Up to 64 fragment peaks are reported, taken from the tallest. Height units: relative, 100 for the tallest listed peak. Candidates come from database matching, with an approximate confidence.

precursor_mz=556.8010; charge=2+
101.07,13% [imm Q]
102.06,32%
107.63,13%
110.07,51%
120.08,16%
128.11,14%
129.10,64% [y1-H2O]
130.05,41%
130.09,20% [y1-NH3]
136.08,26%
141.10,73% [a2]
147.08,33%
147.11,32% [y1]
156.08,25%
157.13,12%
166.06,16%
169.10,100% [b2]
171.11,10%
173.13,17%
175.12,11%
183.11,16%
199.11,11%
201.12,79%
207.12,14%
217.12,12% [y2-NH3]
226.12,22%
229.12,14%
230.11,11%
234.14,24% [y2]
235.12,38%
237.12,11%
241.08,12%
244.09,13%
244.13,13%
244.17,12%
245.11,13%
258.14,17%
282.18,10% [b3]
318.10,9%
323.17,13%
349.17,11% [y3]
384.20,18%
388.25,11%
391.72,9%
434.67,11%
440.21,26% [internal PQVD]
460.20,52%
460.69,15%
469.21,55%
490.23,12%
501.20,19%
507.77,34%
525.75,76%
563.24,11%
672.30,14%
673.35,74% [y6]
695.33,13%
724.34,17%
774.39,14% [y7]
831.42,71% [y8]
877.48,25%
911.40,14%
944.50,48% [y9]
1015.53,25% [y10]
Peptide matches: {"PAIGTPQVDSK": 0.99}
Modifications: none; Molecular formula: C48H81N13O17; Calculated monoisotopic mass: 1111.5873 Da; Explained intensity: 37%; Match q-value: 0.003; Observed mass: 1111.587 Da

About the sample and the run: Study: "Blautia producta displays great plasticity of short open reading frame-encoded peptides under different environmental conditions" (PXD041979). Sample species: Blautia producta ATCC 27340 = DSM 2950. Sample details: strain: DSM 2950; genome: CP039126; material: cells; time: exponential phase; medium: YCFA; extract: low-molecular-weight fraction, basic depletion (ACN/TEAB). Proteins were proteolysed with trypsin. Dissociation method: HCD.